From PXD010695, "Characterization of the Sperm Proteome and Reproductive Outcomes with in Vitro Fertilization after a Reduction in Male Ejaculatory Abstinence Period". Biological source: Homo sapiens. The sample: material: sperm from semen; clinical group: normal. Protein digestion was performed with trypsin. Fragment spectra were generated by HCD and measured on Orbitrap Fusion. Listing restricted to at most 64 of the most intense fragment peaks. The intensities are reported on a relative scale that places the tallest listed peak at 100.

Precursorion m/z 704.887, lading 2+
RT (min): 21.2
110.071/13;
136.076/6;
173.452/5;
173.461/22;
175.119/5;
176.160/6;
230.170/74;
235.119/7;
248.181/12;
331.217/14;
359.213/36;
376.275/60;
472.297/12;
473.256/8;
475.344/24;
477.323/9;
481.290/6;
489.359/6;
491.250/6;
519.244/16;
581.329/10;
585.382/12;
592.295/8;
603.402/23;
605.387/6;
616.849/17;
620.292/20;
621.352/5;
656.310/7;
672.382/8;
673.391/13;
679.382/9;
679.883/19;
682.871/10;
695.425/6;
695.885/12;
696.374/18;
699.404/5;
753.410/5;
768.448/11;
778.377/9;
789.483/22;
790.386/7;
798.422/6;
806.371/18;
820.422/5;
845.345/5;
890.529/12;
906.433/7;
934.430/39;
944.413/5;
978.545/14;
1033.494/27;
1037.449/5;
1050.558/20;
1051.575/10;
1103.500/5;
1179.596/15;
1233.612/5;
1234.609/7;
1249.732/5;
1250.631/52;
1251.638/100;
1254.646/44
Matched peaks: 230.170 [cleaved tag], 331.217 [a1], 359.213 [b1], 376.275 [y1], 475.344 [y2], 491.250 [a2], 519.244 [b2], 592.295 [a3], 603.402 [y3], 620.292 [b3], 695.885 [prec-H2O^2+], 696.374 [prec-NH3^2+], 778.377 [a4], 789.483 [y4], 806.371 [b4], 890.529 [y5], 906.433 [a5], 934.430 [b5], 1033.494 [b6], 1050.558 [y6]
Assignment: [TMT6plex]-EC[Carbamidomethyl]TWQVK[TMT6plex] (99%)
Modifications: a TMT 6/10/11-plex tag on the N-terminus, carbamidomethylation on C2 and a TMT 6/10/11-plex tag on K7; Formula: C57[13C]8H103N13[15N]2O17S; Calculated mass: 1407.7586 Da; Intensity explained: 46%; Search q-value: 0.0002; Protein: Phospholipid-transporting ATPase IC (ATP8B1, O43520); Location: 61-67; Organism: Homo sapiens; Neutral mass: 1407.759 Da; Residues whose order the peaks leave open: none